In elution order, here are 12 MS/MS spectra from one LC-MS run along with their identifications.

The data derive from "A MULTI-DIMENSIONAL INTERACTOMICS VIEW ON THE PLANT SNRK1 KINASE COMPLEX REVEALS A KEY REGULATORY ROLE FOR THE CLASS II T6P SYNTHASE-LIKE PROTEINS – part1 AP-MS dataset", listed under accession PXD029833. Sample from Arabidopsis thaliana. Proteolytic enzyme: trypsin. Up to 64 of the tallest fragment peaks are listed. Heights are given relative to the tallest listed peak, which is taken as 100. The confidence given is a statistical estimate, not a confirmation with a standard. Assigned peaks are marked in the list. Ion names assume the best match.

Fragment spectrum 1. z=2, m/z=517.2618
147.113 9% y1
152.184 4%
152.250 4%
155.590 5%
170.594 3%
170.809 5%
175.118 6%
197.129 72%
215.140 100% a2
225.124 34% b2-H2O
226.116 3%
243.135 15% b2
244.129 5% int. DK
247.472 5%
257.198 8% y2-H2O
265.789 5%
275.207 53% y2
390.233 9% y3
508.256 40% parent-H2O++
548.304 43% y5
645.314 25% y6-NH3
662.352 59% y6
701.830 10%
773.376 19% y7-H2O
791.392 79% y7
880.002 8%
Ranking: {"ELENGTDKK": 0.99}
Error: +0.3 ppm; Measured neutral mass: 1032.509 Da; Order not fixed by the main ion series: E1-L2, G5-T6

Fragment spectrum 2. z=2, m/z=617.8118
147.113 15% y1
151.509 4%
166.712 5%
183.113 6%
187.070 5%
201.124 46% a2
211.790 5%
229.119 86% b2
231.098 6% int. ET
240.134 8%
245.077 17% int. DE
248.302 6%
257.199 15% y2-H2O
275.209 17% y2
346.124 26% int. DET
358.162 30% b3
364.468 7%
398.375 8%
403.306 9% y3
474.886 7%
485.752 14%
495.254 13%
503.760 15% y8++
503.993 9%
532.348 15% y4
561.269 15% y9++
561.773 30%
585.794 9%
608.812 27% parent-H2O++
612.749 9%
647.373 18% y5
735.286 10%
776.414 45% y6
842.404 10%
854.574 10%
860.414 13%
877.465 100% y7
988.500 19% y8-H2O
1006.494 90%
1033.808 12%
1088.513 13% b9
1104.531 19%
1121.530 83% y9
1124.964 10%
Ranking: {"LDETEDEKKK": 0.99}
Error: +0.2 ppm; Measured neutral mass: 1233.609 Da; Order not fixed by the main ion series: none

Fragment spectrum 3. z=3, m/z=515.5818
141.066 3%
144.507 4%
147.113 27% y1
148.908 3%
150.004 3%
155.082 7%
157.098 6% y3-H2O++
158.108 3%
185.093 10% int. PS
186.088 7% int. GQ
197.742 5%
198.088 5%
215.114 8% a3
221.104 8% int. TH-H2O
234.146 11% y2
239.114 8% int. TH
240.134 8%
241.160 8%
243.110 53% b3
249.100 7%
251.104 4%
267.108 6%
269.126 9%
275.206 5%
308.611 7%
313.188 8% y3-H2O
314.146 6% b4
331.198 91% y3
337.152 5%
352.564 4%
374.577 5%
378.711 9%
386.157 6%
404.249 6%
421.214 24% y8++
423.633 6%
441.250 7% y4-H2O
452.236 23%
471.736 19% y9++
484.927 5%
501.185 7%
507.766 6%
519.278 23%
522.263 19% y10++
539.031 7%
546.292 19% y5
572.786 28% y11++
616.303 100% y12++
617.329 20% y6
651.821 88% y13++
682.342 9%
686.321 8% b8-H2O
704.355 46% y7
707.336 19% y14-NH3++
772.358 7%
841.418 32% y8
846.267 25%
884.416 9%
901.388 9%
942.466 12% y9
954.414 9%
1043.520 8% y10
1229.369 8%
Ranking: {"GGQASTTTHSASQPSK": 0.99}
Error: +0.6 ppm; Measured neutral mass: 1543.724 Da; Order not fixed by the main ion series: G1-Q3, S12-Q13

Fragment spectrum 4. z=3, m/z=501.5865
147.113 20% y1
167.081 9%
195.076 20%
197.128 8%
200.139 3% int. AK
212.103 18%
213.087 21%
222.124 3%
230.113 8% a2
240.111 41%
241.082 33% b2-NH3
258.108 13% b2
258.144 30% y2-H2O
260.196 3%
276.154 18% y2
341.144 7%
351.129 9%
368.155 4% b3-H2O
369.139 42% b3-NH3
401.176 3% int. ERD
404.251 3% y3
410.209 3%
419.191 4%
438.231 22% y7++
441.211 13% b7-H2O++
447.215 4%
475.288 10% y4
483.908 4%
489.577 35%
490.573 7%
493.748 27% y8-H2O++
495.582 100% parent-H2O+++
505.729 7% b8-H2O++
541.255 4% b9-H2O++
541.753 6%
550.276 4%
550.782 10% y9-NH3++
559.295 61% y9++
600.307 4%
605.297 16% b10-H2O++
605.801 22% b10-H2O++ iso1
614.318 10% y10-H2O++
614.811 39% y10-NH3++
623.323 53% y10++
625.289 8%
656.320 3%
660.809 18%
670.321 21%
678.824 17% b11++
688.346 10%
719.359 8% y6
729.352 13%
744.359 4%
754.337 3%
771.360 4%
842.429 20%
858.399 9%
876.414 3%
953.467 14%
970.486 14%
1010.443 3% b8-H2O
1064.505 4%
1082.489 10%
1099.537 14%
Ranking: {"QEQIERDEAKEK": 0.99}
Error: +0.3 ppm; Measured neutral mass: 1501.738 Da; Order not fixed by the main ion series: Q1-E2, I4-E5, D7-E8

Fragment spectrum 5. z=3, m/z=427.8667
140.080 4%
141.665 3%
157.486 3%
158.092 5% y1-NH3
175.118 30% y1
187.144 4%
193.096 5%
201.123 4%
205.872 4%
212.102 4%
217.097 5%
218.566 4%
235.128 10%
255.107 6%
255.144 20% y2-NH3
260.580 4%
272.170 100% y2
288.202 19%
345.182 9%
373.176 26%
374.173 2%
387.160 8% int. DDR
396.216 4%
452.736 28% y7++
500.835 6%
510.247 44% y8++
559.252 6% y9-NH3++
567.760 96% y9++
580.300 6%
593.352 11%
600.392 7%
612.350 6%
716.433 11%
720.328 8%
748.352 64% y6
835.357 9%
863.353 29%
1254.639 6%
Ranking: {"FDDRPSYEPR": 0.99}
Error: -0.2 ppm; Measured neutral mass: 1280.578 Da; Order not fixed by the main ion series: P5-E8

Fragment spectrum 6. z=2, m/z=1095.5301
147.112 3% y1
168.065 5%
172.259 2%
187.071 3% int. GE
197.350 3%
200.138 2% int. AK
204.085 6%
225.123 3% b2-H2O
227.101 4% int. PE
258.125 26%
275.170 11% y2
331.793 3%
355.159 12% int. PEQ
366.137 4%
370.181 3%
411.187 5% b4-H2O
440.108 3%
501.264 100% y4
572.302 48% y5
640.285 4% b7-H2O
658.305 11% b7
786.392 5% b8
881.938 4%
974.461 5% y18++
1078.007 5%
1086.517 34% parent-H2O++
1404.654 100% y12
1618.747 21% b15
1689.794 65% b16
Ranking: {"ELGEASAKPSEQEYVAPEQK": 0.90}
Error: -1.4 ppm; Measured neutral mass: 2189.046 Da; Order not fixed by the main ion series: E1-L2, G3-A7, P9-V15, P17-E18

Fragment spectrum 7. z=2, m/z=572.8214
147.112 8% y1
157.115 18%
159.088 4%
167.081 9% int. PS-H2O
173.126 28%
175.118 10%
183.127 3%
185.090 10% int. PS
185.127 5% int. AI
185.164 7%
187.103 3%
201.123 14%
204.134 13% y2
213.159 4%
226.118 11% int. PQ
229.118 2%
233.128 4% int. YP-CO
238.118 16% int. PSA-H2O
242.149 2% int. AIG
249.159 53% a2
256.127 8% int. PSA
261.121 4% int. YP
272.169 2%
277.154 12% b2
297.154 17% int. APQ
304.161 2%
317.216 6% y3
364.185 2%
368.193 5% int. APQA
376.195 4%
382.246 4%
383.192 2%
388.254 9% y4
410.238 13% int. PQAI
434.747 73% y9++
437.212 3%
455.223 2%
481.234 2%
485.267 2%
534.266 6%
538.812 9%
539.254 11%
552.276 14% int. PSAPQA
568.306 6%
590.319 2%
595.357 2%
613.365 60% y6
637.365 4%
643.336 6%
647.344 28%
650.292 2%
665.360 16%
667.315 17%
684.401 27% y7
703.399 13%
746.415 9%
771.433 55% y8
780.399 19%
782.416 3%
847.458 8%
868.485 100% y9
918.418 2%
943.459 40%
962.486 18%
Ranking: {"IYPSAPQAIGK": 0.99}
Error: -0.5 ppm; Measured neutral mass: 1143.628 Da; Order not fixed by the main ion series: I1-Y2, P6-Q7
Probably co-isolated: TVYLQYSNR, charge 2, m/z 572.29; its peaks: y1 175.12, b2 201.12, b3 364.19, y3 376.20, y4 539.25, y5 667.32, y6 780.40, y7 943.46

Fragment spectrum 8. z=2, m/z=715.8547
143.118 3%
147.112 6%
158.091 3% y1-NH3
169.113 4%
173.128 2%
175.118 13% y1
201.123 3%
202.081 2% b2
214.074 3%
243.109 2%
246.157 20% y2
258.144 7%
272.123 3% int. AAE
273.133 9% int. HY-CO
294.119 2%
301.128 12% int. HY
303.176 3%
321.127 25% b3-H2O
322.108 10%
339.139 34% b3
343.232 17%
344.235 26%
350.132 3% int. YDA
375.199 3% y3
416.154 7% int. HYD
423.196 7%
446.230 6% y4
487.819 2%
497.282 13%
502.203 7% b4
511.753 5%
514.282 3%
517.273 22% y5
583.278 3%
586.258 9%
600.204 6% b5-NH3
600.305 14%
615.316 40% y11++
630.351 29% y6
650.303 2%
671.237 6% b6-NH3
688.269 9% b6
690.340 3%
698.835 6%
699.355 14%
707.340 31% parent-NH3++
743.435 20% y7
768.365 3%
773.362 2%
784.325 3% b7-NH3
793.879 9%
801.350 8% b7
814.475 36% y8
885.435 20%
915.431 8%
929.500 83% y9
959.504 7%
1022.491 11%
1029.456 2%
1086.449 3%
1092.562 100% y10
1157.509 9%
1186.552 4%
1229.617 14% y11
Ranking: {"SNHYDALLAAEAR": 0.99}
Error: -0.1 ppm; Measured neutral mass: 1429.695 Da; Order not fixed by the main ion series: S1-N2

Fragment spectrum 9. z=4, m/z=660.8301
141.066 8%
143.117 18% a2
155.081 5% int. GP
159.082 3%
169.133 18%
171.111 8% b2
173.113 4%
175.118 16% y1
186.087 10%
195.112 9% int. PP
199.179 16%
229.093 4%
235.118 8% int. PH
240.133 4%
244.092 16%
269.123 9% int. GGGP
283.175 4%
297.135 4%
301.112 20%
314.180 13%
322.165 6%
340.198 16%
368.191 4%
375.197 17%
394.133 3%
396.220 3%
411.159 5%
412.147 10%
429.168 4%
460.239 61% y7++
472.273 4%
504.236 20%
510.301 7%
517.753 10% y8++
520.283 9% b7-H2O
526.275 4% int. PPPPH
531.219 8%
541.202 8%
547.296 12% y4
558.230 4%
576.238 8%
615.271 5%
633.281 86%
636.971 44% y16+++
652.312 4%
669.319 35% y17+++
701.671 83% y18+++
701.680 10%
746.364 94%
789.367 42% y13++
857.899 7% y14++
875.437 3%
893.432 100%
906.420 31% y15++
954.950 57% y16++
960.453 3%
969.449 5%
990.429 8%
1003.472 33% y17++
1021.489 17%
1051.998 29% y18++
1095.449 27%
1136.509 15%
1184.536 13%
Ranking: {"GLGGGPVPPPPHPSMIDDSREPQFR": 0.90}
Error: -0.1 ppm; Measured neutral mass: 2639.291 Da; Order not fixed by the main ion series: G1-L2, G3-V7, P13-D17, S19-E21, P22-F24

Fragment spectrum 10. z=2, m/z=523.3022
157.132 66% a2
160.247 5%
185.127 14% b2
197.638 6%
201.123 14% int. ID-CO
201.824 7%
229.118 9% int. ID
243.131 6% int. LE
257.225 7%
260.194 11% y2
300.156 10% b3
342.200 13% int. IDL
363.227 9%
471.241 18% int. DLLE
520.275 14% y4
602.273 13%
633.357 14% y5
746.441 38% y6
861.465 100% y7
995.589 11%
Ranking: {"AIDLLEMLK": 0.99}
Error: +0.9 ppm; Measured neutral mass: 1044.590 Da; Order not fixed by the main ion series: A1-I2, E6-M7, L8-K9

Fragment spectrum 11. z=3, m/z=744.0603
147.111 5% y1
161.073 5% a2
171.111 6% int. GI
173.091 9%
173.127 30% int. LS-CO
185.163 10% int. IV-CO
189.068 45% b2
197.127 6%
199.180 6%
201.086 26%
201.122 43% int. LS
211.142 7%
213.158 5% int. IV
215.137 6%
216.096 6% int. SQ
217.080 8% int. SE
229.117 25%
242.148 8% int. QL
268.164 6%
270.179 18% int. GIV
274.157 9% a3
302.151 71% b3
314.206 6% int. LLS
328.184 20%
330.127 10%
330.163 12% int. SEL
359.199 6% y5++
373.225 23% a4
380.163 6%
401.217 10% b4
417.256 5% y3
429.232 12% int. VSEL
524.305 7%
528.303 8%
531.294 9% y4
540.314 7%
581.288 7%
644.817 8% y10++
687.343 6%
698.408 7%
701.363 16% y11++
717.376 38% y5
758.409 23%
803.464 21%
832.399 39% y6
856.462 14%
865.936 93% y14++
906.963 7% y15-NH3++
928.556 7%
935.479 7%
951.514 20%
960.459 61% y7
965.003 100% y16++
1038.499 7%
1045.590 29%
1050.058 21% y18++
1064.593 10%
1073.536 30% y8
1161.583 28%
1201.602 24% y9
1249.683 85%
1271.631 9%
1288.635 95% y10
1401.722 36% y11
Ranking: {"MGIVVSELLSQLQDWNNRK": 0.99}
Error: +0.7 ppm; Measured neutral mass: 2229.159 Da; Order not fixed by the main ion series: S6-L8, N17-R18

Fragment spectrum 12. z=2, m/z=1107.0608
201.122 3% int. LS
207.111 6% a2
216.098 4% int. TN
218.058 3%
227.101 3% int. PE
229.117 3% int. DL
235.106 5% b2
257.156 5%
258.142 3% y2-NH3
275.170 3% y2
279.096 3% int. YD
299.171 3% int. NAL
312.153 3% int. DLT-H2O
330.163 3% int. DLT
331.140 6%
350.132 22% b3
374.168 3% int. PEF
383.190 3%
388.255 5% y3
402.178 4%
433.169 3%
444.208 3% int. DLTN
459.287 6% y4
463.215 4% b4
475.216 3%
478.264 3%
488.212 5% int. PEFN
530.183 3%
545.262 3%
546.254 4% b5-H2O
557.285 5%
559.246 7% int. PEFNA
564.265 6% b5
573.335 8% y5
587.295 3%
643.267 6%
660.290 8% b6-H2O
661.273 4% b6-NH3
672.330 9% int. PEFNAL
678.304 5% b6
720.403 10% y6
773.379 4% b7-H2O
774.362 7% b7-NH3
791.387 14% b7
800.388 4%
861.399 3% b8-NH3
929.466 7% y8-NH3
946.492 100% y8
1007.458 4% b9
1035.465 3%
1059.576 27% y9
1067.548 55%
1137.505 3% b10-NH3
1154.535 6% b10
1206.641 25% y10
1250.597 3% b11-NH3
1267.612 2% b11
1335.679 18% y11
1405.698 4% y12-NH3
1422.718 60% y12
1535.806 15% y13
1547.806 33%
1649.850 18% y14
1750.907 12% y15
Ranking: {"AYDLTNLSEFLPEFNALQK": 0.99}
Error: +0.8 ppm; Measured neutral mass: 2212.107 Da; Order not fixed by the main ion series: A1-Y2, P12-E13, Q18-K19